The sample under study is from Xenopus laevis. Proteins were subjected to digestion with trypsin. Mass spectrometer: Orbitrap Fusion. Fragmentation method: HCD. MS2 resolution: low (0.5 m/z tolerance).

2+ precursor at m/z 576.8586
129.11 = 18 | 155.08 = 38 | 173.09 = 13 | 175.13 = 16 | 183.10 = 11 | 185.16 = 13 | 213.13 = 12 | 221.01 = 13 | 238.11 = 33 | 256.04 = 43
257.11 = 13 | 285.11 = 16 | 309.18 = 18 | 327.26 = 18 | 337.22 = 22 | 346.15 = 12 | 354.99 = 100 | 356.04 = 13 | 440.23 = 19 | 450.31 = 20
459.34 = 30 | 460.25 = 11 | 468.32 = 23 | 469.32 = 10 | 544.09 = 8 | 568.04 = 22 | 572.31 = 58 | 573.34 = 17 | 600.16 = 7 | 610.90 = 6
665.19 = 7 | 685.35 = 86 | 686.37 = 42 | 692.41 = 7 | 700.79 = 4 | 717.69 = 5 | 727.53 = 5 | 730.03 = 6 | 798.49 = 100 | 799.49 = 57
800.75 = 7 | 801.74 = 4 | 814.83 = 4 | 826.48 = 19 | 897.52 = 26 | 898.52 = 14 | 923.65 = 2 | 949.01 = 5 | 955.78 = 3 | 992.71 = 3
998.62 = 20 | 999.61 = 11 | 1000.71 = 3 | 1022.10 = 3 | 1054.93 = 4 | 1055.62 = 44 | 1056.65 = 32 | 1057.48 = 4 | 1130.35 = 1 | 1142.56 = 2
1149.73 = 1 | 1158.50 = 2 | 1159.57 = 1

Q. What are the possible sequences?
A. PGTVLILLNGR [near certain]

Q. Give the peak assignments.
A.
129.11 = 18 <n/a> | 155.08 = 38 <b2> | 173.09 = 13 <n/a> | 175.13 = 16 <y1> | 183.10 = 11 <n/a> | 185.16 = 13 <n/a> | 213.13 = 12 <n/a> | 221.01 = 13 <n/a> | 238.11 = 33 <b3-H2O> | 256.04 = 43 <b3>
257.11 = 13 <n/a> | 285.11 = 16 <n/a> | 309.18 = 18 <n/a> | 327.26 = 18 <a4> | 337.22 = 22 <b4-H2O> | 346.15 = 12 <y3> | 354.99 = 100 <b4> | 356.04 = 13 <b4 isotope> | 440.23 = 19 <a5> | 450.31 = 20 <b5-H2O>
459.34 = 30 <y4> | 460.25 = 11 <y4 isotope> | 468.32 = 23 <b5> | 469.32 = 10 <n/a> | 544.09 = 8 <n/a> | 568.04 = 22 <parent-H2O++> | 572.31 = 58 <y5> | 573.34 = 17 <y5 isotope> | 600.16 = 7 <n/a> | 610.90 = 6 <n/a>
665.19 = 7 <n/a> | 685.35 = 86 <y6> | 686.37 = 42 <y6 isotope> | 692.41 = 7 <n/a> | 700.79 = 4 <n/a> | 717.69 = 5 <n/a> | 727.53 = 5 <n/a> | 730.03 = 6 <n/a> | 798.49 = 100 <y7> | 799.49 = 57 <y7 isotope>
800.75 = 7 <n/a> | 801.74 = 4 <n/a> | 814.83 = 4 <n/a> | 826.48 = 19 <n/a> | 897.52 = 26 <y8> | 898.52 = 14 <y8 isotope> | 923.65 = 2 <n/a> | 949.01 = 5 <n/a> | 955.78 = 3 <n/a> | 992.71 = 3 <n/a>
998.62 = 20 <y9> | 999.61 = 11 <y9 isotope> | 1000.71 = 3 <n/a> | 1022.10 = 3 <n/a> | 1054.93 = 4 <n/a> | 1055.62 = 44 <y10> | 1056.65 = 32 <y10 isotope> | 1057.48 = 4 <n/a> | 1130.35 = 1 <n/a> | 1142.56 = 2 <n/a>
1149.73 = 1 <n/a> | 1158.50 = 2 <n/a> | 1159.57 = 1 <n/a>

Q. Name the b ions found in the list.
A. b2, b3, b4 and b5.

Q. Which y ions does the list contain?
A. y1, y3, y4, y5, y6, y7, y8, y9 and y10.